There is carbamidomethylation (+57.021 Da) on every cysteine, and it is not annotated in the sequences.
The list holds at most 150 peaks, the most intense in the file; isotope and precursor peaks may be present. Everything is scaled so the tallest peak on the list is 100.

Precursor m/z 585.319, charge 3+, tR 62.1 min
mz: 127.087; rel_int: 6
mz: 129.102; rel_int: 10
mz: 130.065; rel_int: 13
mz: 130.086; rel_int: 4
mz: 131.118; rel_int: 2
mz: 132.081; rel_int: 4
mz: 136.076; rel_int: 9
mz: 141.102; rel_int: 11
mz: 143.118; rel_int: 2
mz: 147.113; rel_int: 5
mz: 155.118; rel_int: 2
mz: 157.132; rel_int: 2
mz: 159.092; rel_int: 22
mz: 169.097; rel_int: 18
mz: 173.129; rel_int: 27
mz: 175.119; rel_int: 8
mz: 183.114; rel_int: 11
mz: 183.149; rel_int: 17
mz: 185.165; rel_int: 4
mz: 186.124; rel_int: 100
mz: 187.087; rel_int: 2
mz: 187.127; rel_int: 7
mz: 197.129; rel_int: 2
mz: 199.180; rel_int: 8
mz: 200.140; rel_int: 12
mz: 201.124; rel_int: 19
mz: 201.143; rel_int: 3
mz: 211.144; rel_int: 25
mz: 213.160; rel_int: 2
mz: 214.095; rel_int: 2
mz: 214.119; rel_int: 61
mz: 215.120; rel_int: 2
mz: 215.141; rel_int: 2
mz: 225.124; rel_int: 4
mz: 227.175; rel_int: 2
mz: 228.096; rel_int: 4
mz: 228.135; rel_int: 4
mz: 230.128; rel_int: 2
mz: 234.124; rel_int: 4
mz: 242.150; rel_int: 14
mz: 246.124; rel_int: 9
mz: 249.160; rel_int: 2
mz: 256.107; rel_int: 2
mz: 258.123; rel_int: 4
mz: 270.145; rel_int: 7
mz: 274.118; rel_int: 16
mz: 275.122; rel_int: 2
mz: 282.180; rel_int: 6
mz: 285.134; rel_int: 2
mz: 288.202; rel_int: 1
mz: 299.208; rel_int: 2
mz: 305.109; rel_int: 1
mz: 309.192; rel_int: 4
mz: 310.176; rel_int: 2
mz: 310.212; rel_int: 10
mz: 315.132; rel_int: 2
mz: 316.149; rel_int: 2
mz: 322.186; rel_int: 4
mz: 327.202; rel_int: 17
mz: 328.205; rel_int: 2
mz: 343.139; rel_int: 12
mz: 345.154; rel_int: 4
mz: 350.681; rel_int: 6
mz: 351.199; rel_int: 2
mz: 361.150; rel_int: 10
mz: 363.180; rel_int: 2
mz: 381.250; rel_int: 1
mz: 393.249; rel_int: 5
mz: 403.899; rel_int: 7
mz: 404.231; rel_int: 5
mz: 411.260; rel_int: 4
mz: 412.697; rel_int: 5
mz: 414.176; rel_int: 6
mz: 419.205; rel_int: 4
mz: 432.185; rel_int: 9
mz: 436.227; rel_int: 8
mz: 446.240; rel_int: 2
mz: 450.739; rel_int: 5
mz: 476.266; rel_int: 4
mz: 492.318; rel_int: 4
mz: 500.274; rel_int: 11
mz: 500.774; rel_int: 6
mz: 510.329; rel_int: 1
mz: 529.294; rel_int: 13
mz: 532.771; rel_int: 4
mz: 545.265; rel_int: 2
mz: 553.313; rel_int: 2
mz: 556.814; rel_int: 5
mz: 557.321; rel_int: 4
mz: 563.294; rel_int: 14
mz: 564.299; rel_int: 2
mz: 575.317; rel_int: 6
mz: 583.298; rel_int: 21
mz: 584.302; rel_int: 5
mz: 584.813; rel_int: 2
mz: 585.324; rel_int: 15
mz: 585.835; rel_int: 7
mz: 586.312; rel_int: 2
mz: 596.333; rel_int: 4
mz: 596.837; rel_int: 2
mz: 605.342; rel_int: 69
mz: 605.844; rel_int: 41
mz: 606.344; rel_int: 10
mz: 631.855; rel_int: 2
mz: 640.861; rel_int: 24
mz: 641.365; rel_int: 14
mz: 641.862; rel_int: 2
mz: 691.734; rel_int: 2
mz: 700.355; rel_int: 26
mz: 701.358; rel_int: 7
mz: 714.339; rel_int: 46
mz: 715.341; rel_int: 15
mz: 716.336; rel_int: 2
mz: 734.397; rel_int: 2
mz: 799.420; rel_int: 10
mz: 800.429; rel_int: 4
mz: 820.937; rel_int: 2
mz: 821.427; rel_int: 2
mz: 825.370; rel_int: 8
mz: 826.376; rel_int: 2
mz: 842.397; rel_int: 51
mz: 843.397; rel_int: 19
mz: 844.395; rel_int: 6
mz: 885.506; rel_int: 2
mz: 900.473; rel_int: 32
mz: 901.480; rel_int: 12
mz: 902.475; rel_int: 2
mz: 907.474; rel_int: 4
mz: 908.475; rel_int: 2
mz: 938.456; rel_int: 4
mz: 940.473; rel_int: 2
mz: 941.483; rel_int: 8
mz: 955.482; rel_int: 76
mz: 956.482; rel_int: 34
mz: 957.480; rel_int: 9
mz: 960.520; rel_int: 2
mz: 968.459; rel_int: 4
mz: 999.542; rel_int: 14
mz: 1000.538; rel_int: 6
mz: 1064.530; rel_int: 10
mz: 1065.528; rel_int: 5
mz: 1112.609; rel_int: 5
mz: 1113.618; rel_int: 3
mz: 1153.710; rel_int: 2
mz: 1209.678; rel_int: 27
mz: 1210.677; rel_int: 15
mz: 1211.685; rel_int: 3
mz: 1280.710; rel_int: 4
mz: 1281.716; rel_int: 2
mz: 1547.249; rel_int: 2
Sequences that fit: {"ISSWAPLVTVHSLMGR": "confident, 99%"}
Modified residues: none | Theoretical neutral mass: 1752.9345 Da | Matched intensity: 38% | Bond coverage: 13 of 15 | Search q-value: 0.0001 | From protein: Uridine 5'-monophosphate synthase (PSYICH_LOCUS11791, A0A9P0GGE8) | Neutral mass: 1752.935 Da | Residues whose order the peaks leave open: S3-W4, M14-G15
Marked peaks:
y1	175.119
y3	363.180
y4	476.266
y5	563.294
y6	700.355
y6²⁺	350.681
y7	799.420
y8	900.473
y8²⁺	450.739
y9	999.542
y9²⁺	500.274
y10²⁺	556.814
y11	1209.678
y11²⁺	605.342
y12	1280.710
y12²⁺	640.861
y15²⁺	820.937
b2	201.124
b5	545.265
b11²⁺	596.333
y12-H2O²⁺	631.855
b2-H2O	183.114
b3-H2O	270.145
a2	173.129
internal-APL	282.180
internal-PLV	310.212
internal-SSW-H2O	343.139
internal-SWA	345.154
internal-SSW	361.150
internal-APLV	381.250
internal-PLVT	411.260
internal-SSWA	432.185
internal-PLVTV	510.329
immonium W	159.092
y9²⁺ iso1	500.774
y5 iso1	564.299
b11²⁺ iso1	596.837
y11²⁺ iso1	605.844
y11²⁺ iso2	606.344
y12²⁺ iso1	641.365
y12²⁺ iso2	641.862
y6 iso1	701.358
y7 iso1	800.429
y8 iso1	901.480
y8 iso2	902.475
y9 iso1	1000.538
y11 iso1	1210.677
y11 iso2	1211.685
y12 iso1	1281.716

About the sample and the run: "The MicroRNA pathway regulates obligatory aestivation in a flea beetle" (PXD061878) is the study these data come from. This one is from Psylliodes chrysocephalus. Sample conditions: material: whole body, adult females (pool of 4). Digested with trypsin. The measurements used Q Exactive as the mass spectrometer and HCD for fragmentation.